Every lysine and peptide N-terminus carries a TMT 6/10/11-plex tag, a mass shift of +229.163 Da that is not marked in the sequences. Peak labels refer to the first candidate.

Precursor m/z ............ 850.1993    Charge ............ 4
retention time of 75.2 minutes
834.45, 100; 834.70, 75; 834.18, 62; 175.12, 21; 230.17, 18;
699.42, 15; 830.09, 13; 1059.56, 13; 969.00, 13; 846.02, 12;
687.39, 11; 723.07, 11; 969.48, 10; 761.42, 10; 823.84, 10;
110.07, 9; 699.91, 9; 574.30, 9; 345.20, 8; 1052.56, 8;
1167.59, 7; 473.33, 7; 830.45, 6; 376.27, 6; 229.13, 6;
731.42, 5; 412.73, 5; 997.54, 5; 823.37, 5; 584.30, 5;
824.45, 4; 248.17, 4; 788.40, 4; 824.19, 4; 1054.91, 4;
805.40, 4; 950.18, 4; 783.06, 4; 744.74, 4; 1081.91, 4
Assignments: y1 +R (175.12) | y10²⁺ (731.42) | b1 +D (345.20) | b3 +TQ (574.30) | b4 +L (687.39) | b5 +H (824.45) | b5²⁺ (412.73) | b7 +LD (1052.56) | b8 +D (1167.59) | b8²⁺ (584.30) | b21³⁺ (950.18) | y10-CH4SO²⁺ (699.42) | imm H (110.07)
Leading candidate: DTQLHLDDALRGQEDLKEQLAM[Oxidation]VER (0.90)
Mods: oxidation on M22 | Chemical formula: C138[13C]8H243N39[15N]2O49S | Backbone bonds with an ion: 9 of 24 | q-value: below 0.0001 | Observed mass: 3396.768 Da | Order not shown by the fragments: T2-Q3, L6-D7, A9-D15, L16-A21, M22-E24

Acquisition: The material is from Equus caballus. Conditions of this sample: strain: Warmblood; material: gluteus medius muscle; mixed groups: myofibrillar myopathy and control horses in one TMT10 set; extract: RIPA buffer protein extract, tryptic peptides. The digest was prepared with trypsin. Mass spectrometer: Q Exactive HF.